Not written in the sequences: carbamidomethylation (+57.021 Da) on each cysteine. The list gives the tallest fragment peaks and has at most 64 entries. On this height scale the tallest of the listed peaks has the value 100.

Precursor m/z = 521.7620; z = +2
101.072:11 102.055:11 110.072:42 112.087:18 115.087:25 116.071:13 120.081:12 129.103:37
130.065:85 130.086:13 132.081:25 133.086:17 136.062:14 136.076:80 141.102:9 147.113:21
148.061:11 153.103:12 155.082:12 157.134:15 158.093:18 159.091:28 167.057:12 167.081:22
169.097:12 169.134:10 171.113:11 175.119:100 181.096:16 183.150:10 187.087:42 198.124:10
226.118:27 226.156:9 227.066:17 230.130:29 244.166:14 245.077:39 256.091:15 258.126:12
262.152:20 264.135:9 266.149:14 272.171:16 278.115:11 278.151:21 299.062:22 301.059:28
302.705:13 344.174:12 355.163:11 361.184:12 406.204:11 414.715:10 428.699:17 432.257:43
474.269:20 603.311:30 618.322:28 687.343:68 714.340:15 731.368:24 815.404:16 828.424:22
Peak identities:
mz,ion
175.119,y1
361.184,y3
474.269,y4
603.311,y5
731.368,y6
828.424,y7
414.715,y7²⁺
158.093,y1-NH3
714.340,y6-NH3
406.204,y7-NH3²⁺
101.072,imm(Q)
102.055,imm(E)
112.087,imm(R-NH3)
Peptide matches:
- [+42.0106]-ATPQELADR (0.99)
Mods: acetylation on the N-terminus | Elemental formula: C43H71N13O17 | Matched intensity: 21% | Backbone bonds with an ion: 6 of 8 | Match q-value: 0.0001 | Protein match: asparagine--tRNA ligase (NCU06457, Q7RYW2) | Position in protein: 2-10 | Protein's organism: Neurospora crassa | Stretches of unproven order: A1-T2, A7-D8

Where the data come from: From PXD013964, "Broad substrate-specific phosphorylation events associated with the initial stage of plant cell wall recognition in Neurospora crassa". The specimen is from Neurospora crassa. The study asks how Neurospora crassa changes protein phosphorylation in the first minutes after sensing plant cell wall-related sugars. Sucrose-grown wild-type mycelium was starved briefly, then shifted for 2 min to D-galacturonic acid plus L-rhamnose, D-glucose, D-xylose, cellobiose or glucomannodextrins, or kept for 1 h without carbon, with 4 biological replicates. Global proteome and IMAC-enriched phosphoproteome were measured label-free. Proteolytic enzyme: trypsin. Acquired on Q Exactive.